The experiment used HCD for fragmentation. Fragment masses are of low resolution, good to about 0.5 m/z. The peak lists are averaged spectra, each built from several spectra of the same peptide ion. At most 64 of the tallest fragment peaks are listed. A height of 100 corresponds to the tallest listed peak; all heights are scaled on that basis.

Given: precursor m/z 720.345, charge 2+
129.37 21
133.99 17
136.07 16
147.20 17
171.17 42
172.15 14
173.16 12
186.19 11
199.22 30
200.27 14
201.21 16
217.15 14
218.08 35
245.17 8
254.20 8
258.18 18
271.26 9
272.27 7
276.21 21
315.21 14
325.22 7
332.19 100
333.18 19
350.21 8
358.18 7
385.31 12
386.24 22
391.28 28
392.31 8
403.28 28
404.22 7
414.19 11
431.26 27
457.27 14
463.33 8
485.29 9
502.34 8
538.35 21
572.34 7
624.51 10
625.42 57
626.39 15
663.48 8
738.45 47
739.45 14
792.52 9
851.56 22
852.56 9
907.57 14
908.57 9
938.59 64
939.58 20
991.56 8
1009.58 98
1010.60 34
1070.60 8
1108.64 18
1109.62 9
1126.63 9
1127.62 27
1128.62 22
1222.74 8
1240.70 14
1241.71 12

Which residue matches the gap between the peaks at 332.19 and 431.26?
Subtraction gives 99.07, which matches the residue mass of valine (V) (99.07).

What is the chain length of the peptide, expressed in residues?
13 residues.

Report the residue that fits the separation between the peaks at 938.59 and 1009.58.
That is a gap of 70.99, so it matches alanine (A) (residue mass 71.04).

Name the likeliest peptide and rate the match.
C[Carbamidomethyl]GNVASILSFDEK 99%

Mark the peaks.
y1 = 147.20, b2 = 218.08, y2-H2O = 258.18, y2 = 276.21, b3-NH3 = 315.21, b3 = 332.19, y3 = 391.28, y3 isotope = 392.31, a4 = 403.28, b4-NH3 = 414.19, b4 = 431.26, b5-NH3 = 485.29, b5 = 502.34, y4 = 538.35, b6-NH3 = 572.34, y5 = 625.42, y5 isotope = 626.39, y6 = 738.45, y6 isotope = 739.45, y7 = 851.56, y7 isotope = 852.56, y8 = 938.59, y8 isotope = 939.58, y9-H2O = 991.56, y9 = 1009.58, y9 isotope = 1010.60, y10 = 1108.64, y10 isotope = 1109.62, y11 = 1222.74

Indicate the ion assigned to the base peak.
m/z 332.19 is due to b3, that is, the first 3 residues (CGN), charge 1+.

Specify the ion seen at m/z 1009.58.
The identity of the m/z 1009.58 peak is y9: the last 9 residues (ASILSFDEK), charge 1+.